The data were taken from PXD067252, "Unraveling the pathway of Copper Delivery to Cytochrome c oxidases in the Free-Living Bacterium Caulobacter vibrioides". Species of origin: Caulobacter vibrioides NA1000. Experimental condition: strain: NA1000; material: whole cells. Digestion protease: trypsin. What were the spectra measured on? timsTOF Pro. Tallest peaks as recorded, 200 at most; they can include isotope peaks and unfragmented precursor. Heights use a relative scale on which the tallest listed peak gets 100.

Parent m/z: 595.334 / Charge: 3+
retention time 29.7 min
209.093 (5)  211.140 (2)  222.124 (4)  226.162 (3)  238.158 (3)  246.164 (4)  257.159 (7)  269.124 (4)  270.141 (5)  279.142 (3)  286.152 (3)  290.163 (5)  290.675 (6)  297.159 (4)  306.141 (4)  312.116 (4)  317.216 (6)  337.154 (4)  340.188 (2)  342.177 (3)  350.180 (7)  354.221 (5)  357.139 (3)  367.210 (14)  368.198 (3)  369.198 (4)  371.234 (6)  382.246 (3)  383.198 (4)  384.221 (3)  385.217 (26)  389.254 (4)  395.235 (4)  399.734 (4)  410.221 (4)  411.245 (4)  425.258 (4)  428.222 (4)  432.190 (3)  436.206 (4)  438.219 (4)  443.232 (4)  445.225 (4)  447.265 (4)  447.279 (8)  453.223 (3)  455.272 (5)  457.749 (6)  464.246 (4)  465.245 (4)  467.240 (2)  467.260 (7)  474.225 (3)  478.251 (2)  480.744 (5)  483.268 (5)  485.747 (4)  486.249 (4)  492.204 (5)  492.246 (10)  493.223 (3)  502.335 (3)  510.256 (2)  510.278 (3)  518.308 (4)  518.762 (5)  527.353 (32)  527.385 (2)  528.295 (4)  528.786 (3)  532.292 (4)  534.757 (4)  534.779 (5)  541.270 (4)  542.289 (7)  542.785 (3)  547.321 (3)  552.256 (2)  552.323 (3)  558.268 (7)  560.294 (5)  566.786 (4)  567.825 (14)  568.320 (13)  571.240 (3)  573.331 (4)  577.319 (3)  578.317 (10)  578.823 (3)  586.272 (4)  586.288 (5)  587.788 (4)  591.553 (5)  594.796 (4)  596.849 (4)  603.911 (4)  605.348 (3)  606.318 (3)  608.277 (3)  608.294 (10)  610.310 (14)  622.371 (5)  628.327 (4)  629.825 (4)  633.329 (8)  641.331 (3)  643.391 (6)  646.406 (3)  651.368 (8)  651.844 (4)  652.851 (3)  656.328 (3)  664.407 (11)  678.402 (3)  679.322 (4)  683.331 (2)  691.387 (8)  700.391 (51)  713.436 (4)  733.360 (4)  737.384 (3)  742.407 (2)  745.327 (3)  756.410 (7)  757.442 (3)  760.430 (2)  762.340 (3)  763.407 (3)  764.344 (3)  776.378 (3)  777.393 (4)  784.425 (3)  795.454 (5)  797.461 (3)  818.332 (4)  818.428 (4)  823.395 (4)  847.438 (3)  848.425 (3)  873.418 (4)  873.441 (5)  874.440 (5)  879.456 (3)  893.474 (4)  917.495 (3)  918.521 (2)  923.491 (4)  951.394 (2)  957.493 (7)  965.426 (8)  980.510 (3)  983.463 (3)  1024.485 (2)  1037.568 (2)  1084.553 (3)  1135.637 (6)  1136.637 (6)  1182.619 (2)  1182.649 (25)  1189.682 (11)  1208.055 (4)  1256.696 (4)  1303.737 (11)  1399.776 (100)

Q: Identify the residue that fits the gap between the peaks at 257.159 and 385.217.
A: Observed 128.058, residue mass 128.059, matched to glutamine (Q).

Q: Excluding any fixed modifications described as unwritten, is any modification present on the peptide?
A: Modifications to report: none.

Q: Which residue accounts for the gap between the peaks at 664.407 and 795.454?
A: The gap equals 131.047 and corresponds to methionine (M), which has a residue mass of 131.040.

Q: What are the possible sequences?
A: AGKQPPAPEIMHPLVAK
Reliability: secure, 99%

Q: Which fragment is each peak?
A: y13+ = 1399.776; y13++ = 700.391; y5+ = 527.353; b4+ = 385.217; b4-H2O+ = 367.210; y10++ = 567.825; y6+ = 664.407; int PPAPE = 492.246; y13-H2O++ = 691.387; b7-NH3+ = 633.329; b3+ = 257.159; y3+ = 317.216; y7+ = 795.454; b6++ = 290.163; y9-H2O++ = 510.278; b4-NH3+ = 368.198; y9+ = 1037.568

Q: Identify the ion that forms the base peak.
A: m/z: 1399.776 | Ion: y13+ | Description: the last 13 residues (PPAPEIMHPLVAK), charge 1+

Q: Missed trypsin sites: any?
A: 1 found, after K3.

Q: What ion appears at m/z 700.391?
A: For m/z 700.391, the assignment is y13++: the last 13 residues (PPAPEIMHPLVAK), charge 2+.